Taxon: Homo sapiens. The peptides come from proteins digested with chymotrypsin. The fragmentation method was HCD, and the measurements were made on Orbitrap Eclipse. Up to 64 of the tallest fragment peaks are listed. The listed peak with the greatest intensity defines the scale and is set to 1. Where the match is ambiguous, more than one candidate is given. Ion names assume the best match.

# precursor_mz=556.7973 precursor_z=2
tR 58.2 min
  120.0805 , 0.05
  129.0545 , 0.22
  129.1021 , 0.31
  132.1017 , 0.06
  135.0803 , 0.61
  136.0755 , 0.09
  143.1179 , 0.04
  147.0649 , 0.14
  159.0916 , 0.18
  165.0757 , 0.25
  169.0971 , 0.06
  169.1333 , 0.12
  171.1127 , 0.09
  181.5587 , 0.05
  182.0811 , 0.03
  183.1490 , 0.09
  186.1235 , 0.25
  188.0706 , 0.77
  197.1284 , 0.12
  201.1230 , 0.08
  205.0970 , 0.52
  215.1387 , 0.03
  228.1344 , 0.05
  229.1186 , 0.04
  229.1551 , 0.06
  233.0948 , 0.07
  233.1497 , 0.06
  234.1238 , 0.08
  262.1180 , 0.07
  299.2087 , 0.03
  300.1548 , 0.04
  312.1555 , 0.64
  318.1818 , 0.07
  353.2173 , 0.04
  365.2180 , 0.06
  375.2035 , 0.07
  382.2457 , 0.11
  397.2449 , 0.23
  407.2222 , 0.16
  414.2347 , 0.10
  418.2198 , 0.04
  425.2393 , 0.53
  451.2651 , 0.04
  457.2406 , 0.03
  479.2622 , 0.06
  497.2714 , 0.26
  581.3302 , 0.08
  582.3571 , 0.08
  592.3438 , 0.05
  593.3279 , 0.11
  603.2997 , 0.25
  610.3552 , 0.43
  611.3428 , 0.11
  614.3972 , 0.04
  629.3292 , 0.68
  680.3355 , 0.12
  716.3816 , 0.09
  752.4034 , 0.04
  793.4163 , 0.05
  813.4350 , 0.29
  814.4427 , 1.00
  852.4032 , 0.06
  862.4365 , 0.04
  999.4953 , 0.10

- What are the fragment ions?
  a2 143.1179
immonium W 159.0916
b2 171.1127
y1 205.0970
b3 300.1548
y7++ 407.2222
y3 418.2198
y5 603.2997
y6 716.3816
y7 813.4350
y9 999.4953

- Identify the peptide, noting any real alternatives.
  1. LGEPIGQGRW [99%]

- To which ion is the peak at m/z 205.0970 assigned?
  You are looking at y1 at m/z 205.0970, which corresponds to the last residue (W), charge 1+.

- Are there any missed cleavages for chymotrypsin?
  The sequence shows 1: after L1.

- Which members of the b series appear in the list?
  b2 and b3.